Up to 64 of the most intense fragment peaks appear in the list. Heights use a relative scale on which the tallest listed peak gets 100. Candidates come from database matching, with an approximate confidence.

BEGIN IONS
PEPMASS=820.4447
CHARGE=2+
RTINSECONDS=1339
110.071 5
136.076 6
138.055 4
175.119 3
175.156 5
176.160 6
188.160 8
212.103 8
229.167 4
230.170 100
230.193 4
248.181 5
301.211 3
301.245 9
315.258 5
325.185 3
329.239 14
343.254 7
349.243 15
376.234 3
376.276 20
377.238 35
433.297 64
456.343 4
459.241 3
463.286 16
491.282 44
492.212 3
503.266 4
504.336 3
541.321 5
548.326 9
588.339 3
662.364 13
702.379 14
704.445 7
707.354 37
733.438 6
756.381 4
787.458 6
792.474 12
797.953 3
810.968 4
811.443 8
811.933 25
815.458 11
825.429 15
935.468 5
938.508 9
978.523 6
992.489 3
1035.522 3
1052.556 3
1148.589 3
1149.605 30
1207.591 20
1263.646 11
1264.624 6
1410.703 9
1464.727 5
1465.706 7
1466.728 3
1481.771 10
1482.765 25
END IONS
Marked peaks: 376.276 [y1]; 433.297 [y2]; 548.326 [y3]; 662.364 [y4]; 825.429 [y5]; 938.508 [y6]; 1052.556 [y7]; 1149.605 [y8]; 1263.646 [y9]; 377.238 [b1]; 491.282 [b2]; 588.339 [b3]; 702.379 [b4]; 815.458 [b5]; 978.523 [b6]; 1207.591 [b8]; 1264.624 [b9]; 1035.522 [y7-NH3]; 349.243 [a1]; 463.286 [a2]; 811.443 [prec-H2O++]; 811.933 [prec-NH3++]; 212.103 [int. NP]; 325.185 [int. PNL]; 136.076 [Imm-Y]; 230.170 [cleaved tag]
Candidates, best first:
1) [+229.1629]-FNPNLYNDGK[+229.1629]: secure
Theoretical neutral mass: 1638.8772 Da
Explained intensity: 66%
Backbone bonds with an ion: 9 of 9
Protein: Dual E2 ubiquitin-conjugating enzyme/E3 ubiquitin-protein ligase BIRC6 (BIRC6, A0A8V0XP61)
Stretches of unproven order: none

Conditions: Sample origin: Gallus gallus. Sample details: strain: specific-pathogen-free chicken; material: bursa of Fabricius; fraction: 5. Enzyme used for proteolysis: trypsin. Which instrument and fragmentation? Q Exactive Plus and HCD.